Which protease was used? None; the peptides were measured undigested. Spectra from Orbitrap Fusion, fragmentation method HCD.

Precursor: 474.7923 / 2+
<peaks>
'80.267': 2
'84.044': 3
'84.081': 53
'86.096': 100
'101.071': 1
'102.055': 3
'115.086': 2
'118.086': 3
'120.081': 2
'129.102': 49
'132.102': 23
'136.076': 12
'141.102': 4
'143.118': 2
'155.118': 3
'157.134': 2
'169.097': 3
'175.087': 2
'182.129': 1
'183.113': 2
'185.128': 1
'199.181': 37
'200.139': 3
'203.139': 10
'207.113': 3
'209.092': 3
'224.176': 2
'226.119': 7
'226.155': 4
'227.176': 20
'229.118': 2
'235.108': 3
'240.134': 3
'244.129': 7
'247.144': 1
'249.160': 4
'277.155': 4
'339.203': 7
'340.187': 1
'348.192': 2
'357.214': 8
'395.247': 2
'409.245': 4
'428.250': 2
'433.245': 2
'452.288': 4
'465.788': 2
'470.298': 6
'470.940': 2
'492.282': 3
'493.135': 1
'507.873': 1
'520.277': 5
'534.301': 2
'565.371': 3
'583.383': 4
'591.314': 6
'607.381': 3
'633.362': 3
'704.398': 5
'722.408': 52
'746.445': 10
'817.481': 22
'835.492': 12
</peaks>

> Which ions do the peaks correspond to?
132.10: y1 +L, 203.14: y2 +A, 607.38: y5 +KLY, 722.41: y6 +D, 835.49: y7 +L, 227.18: b2 +LL, 470.30: b4 +DK, 583.38: b5 +L, 746.45: b6 +Y, 817.48: b7 +A, 409.25: b7++, 185.13: y2-H2O, 348.19: y3-H2O, 704.40: y6-H2O, 452.29: b4-H2O, 565.37: b5-H2O, 199.18: a2, 465.79: parent-H2O++, 207.11: int. YA-CO, 229.12: int. LD, 235.11: int. YA, 244.13: int. DK, 249.16: int. LY-CO, 277.16: int. LY, 357.21: int. LDK, 520.28: int. DKLY, 84.08: imm(K-NH3), 86.10: imm(L/I), 136.08: imm(Y)

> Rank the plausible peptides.
LLDKLYAL - 0.99

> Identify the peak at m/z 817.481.
Peak m/z 817.481 -> b7: the first 7 residues (LLDKLYA), charge 1+.

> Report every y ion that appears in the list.
y1, y2, y5, y6 and y7.

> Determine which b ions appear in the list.
b2, b4, b5, b6 and b7.